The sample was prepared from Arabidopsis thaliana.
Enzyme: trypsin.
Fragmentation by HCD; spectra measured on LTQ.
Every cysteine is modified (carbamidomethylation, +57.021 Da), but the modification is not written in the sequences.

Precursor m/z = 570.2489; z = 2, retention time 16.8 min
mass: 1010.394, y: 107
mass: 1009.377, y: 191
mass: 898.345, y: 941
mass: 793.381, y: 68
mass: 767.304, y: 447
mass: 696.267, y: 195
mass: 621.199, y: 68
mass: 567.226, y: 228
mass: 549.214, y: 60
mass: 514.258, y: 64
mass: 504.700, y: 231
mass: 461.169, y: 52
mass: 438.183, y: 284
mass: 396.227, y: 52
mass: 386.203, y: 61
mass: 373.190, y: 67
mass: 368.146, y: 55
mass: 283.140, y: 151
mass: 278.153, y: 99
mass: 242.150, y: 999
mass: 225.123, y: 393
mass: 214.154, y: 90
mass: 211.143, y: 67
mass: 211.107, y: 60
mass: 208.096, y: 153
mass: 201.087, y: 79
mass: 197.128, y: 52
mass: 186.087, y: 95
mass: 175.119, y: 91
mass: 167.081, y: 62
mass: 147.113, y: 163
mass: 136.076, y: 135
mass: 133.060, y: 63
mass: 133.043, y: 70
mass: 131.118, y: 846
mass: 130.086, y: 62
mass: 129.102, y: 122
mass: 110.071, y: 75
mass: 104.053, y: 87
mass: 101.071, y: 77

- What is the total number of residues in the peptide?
  It has 9 residues.

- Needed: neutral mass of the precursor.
  It is 1138.483 Da, since (m/z − 1.00728) × 2 gives that value.

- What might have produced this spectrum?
  LQMAEECMK
Assignment confidence: 99%
Next best: nothing close

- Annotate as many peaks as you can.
  147.11 y1 +K
278.15 y2 +M
438.18 y3 +C
567.23 y4 +E
696.27 y5 +E
767.30 y6 +A
898.35 y7 +M
242.15 b2 +LQ
373.19 b3 +M
129.10 y1-H2O
130.09 y1-NH3
549.21 y4-H2O
1009.38 y8-NH3
504.70 y8-H2O++
225.12 b2-NH3
214.15 a2
201.09 internal-AE
461.17 internal-MAEE
101.07 imm(Q)
104.05 imm(M)
133.04 imm(C(cam))

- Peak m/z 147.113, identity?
  For m/z 147.113, the assignment is y1: the last residue (K), charge 1+.